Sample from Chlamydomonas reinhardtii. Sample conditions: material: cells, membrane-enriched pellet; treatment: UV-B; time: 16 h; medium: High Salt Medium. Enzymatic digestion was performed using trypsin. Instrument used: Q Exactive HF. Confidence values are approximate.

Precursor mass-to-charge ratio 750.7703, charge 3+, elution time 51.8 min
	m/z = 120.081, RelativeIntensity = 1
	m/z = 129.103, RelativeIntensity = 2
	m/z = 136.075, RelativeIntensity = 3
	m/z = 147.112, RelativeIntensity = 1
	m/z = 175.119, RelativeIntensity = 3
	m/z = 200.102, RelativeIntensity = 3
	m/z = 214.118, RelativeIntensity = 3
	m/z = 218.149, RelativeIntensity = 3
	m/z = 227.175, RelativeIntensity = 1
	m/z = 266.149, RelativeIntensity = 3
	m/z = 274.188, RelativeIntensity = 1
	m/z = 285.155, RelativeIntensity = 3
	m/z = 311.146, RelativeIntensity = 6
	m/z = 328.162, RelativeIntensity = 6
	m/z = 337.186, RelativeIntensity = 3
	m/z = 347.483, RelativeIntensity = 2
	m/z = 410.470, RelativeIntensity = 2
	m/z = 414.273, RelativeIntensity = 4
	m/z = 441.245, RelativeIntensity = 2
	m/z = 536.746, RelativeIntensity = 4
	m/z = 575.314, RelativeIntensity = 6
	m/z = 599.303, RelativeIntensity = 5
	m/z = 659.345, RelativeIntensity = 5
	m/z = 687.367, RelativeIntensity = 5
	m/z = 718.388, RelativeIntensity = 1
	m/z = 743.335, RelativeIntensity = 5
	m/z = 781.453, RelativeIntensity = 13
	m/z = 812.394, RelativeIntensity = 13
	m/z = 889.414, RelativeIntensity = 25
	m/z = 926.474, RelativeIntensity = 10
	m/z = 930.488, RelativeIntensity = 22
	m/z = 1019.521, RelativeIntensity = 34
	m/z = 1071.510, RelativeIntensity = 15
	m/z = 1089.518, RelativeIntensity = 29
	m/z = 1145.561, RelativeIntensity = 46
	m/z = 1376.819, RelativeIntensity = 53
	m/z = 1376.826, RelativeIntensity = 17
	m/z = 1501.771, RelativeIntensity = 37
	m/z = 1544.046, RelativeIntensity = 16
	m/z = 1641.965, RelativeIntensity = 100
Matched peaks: y1 (175.119), b2 (200.102), int PAP (266.149), b3 (328.162), int APPA (337.186), b4 (441.245), y7 (781.453), y13 (1376.826), y16 (1641.965)
Proposed sequence: AQQLPAPPAPSIGLKPEVLPAR
Chance of being right: 90%
Elemental formula: C103H172N28O28 | Theoretical neutral mass: 2249.2896 Da | Share of listed intensity explained: 29% | Bond coverage: 7 of 21 | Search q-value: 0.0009 | Protein: Uncharacterized protein (CHLRE_16g684250v5, A0A2K3CUU7) | Position in protein: 332-353 | Taxon: Chlamydomonas reinhardtii | Measured neutral mass: 2249.289 Da